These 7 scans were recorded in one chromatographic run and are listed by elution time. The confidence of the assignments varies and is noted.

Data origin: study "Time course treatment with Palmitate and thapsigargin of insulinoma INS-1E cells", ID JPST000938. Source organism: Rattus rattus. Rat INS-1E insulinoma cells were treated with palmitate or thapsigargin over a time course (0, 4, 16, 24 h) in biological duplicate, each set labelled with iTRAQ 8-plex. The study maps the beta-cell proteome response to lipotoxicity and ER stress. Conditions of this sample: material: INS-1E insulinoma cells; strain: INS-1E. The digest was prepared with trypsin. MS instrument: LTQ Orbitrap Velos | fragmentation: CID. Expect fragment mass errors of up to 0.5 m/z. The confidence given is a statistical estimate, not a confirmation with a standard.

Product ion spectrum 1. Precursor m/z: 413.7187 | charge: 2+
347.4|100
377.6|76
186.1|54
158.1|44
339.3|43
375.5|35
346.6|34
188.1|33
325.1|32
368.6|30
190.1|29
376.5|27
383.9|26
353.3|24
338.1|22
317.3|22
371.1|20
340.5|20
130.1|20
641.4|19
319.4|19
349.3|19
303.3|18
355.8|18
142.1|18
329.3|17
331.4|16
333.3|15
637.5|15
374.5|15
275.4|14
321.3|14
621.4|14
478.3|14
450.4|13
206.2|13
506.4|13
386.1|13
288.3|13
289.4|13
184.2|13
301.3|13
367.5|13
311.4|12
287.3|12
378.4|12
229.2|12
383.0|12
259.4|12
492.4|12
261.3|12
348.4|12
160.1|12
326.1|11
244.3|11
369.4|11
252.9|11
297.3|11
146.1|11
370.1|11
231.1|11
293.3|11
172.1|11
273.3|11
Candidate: not identified

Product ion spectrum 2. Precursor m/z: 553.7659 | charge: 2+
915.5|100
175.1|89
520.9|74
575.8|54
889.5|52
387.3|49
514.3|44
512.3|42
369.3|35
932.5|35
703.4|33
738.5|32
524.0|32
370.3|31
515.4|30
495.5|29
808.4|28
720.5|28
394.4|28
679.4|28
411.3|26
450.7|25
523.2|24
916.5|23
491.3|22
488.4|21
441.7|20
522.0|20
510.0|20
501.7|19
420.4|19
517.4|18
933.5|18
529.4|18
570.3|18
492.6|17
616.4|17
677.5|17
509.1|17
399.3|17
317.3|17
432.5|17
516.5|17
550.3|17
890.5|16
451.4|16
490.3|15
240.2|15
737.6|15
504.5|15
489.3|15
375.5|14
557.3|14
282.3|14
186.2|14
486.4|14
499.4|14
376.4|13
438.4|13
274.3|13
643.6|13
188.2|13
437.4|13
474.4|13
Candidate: unassigned

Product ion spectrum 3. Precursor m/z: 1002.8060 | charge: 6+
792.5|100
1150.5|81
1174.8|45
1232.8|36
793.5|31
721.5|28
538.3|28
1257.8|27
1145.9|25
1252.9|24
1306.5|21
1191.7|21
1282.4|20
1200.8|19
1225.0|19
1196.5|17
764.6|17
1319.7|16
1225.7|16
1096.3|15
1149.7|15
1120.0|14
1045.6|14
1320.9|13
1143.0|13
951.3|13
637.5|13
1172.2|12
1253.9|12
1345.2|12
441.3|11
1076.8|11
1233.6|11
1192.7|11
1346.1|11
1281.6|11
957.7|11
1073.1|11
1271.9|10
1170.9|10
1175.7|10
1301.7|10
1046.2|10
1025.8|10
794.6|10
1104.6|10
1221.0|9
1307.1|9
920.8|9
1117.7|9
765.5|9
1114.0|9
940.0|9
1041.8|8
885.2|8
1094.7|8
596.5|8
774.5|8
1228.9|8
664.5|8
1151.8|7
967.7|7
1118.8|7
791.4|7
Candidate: no peptide assigned

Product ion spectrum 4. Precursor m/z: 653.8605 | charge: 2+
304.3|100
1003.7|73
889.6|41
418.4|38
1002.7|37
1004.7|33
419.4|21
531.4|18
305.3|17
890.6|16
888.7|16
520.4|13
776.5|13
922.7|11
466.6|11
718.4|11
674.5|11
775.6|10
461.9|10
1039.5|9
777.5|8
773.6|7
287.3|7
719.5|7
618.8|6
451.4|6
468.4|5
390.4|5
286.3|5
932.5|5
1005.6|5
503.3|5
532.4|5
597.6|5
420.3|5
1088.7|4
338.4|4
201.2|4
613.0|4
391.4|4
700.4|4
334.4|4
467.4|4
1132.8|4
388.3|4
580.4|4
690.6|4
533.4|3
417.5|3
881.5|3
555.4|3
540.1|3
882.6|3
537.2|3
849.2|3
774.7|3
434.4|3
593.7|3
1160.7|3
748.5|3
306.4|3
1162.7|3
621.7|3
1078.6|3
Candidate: none found

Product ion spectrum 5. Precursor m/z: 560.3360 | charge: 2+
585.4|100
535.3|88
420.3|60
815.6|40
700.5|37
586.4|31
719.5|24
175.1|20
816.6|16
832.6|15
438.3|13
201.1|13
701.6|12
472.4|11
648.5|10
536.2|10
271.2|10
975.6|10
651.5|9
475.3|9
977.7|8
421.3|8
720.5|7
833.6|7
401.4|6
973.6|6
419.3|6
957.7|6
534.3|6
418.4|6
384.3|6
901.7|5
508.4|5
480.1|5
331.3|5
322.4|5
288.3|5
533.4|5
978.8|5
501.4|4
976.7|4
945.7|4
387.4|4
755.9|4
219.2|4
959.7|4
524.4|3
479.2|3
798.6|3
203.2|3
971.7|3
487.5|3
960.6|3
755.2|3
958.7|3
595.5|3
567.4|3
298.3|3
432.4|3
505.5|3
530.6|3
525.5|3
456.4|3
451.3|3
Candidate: [iTRAQ8plex]-DDIALLR
P(correct): 80%
Not ruled out: [iTRAQ8plex]-DDIALIR (10%)
The I/L forms fit the peaks equally well.
Fragment matches (best match):
m/z 175.1: y1
m/z 271.2: y2-NH3
m/z 288.3: y2
m/z 384.3: y3-NH3
m/z 401.4: y3
m/z 420.3: b1
m/z 421.3: b1 isotope
m/z 472.4: y4
m/z 535.3: b2
m/z 536.2: b2 isotope
m/z 585.4: y5
m/z 586.4: y5 isotope
m/z 648.5: b3
m/z 700.5: y6
m/z 701.6: y6 isotope
m/z 719.5: b4
m/z 720.5: b4 isotope
m/z 832.6: b5
m/z 833.6: b5 isotope
m/z 945.7: b6

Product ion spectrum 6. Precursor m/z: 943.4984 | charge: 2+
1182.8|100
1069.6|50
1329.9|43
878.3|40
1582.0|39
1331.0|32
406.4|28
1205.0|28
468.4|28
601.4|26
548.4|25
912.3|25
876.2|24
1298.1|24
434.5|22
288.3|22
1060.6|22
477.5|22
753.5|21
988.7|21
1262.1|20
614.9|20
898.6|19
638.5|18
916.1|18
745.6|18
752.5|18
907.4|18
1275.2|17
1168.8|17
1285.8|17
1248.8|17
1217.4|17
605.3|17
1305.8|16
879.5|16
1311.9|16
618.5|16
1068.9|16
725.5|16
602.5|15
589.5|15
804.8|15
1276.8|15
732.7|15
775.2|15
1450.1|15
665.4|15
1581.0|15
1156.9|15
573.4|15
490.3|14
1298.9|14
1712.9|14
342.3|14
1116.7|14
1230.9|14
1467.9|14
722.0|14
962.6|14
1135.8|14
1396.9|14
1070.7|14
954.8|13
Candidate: no peptide assigned

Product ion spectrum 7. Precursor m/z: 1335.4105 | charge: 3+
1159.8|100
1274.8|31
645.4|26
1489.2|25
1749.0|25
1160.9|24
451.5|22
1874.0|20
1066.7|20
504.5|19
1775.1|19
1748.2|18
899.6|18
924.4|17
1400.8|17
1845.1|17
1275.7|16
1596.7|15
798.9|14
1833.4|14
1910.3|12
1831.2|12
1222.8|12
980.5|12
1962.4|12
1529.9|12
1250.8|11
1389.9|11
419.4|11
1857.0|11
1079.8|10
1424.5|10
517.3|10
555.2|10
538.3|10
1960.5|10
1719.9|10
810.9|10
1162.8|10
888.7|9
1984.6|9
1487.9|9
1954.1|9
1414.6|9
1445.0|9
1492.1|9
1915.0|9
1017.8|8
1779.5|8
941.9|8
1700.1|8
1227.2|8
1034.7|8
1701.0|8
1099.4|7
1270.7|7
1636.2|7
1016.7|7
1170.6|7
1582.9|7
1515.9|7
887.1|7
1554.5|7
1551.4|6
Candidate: no peptide assigned